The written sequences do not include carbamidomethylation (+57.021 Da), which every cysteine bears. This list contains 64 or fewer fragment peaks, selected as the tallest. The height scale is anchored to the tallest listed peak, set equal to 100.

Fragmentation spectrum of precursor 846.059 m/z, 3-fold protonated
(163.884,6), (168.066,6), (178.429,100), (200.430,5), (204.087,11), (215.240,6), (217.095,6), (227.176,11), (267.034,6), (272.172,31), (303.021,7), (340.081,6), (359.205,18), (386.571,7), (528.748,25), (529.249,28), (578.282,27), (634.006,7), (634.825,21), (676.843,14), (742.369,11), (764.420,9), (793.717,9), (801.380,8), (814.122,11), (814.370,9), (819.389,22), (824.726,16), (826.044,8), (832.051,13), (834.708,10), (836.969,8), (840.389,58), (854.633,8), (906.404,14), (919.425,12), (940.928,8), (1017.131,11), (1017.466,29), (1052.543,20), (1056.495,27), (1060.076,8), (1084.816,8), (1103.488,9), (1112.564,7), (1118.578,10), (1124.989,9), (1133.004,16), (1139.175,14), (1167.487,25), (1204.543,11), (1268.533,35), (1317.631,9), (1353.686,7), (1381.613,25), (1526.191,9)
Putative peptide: (+43.01)-DQTIRFDHVITNM(+15.99)NNNYEPR, doubtful, 25%
Measured neutral mass: 2535.155 Da
Labelled peaks: y(2) 272.17; b(8)++ 528.75; b(8)++ isotope 529.25; b(9)++ 578.28; b(10)++ 634.83; b(12)++ 742.37; precursor-CH4SO+++ 824.73; precursor-NH3+++ 840.39; y(7) 906.40; b(7) 919.43; b(8) 1056.50; y(9)-CH4SO 1103.49; b(18)++ 1133.00; y(9) 1167.49; y(10)-CH4SO 1204.54; y(10) 1268.53; y(11) 1381.61

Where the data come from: Sample organism: Homo sapiens. Experimental condition: material: synovial fluid, immunoprecipitated; clinical group: rheumatoid arthritis. Proteolytic enzyme: trypsin. Fragmentation by HCD; spectra measured on Orbitrap Fusion Lumos.